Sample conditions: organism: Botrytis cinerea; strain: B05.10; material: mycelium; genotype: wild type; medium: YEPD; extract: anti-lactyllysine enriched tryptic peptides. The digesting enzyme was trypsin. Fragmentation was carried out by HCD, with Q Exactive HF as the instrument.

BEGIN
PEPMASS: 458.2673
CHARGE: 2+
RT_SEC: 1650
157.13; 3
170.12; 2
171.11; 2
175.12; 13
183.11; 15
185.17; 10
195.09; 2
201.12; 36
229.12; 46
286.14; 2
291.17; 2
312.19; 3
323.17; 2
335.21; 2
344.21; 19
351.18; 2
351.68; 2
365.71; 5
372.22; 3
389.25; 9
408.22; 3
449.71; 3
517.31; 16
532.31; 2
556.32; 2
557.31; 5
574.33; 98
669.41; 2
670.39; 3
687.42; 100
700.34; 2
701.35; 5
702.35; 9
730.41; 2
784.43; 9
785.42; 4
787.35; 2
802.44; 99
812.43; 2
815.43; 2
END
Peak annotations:
ion	m/z
y1 +R	175.12
y3 +TL	389.25
y5 +AN	574.33
y6 +I	687.42
y6^2	344.21
y7 +D	802.44
b2 +ID	229.12
y3-17	372.22
y5-18	556.32
y5-17	557.31
y6-18	669.41
y6-17	670.39
y6-18^2	335.21
y7-18	784.43
a2	201.12
Candidate sequences:
1. IDIANTLR (prob. 80%)
2. VEIGQK(hib)R (prob. 5%)
Measured neutral mass: 914.520 Da